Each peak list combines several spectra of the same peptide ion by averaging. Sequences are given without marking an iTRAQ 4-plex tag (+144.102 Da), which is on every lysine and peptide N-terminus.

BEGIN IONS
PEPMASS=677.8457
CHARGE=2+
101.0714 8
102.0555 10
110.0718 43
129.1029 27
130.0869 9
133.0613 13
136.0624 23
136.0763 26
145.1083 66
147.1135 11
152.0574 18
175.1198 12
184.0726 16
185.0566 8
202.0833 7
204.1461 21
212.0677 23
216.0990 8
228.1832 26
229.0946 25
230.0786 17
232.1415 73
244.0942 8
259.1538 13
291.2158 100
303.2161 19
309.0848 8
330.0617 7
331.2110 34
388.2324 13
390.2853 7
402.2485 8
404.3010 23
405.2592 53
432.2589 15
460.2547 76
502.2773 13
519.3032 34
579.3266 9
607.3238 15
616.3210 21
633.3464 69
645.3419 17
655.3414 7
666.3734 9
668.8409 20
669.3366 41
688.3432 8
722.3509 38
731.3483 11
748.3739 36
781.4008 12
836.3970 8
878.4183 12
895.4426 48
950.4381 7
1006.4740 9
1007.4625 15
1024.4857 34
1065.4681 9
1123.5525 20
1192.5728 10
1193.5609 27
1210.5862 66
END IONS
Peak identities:
* 291.2158 = y1 +K
* 405.2592 = y2 +N
* 519.3032 = y3 +N
* 633.3464 = y4 +N
* 748.3739 = y5 +D
* 895.4426 = y6 +F
* 1024.4857 = y7 +E
* 1123.5525 = y8 +V
* 232.1415 = b1 +S
* 331.2110 = b2 +V
* 460.2547 = b3 +E
* 607.3238 = b4 +F
* 722.3509 = b5 +D
* 836.3970 = b6 +N
* 950.4381 = b7 +N
* 388.2324 = y2-17
* 502.2773 = y3-17
* 616.3210 = y4-17
* 731.3483 = y5-17
* 878.4183 = y6-17
* 1006.4740 = y7-18
* 1007.4625 = y7-17
* 204.1461 = a1
* 303.2161 = a2
* 432.2589 = a3
* 579.3266 = a4
* 668.8409 = p-18(2+)
* 669.3366 = p-17(2+)
* 202.0833 = int. DN-28
* 229.0946 = int. NN
* 230.0786 = int. DN
* 102.0555 = immonium E
* 145.1083 = intact tag
Matches:
1. SVEFDNNNK: 0.99
Modified residues: only the fixed ones; Molecular formula: C52[13C]6H91N15[15N]2O20; Calculated monoisotopic mass: 1353.6768 Da; Cleavages seen: 8 of 8

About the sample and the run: The sample under study is from Plasmodium falciparum. Fragmentation technique: HCD.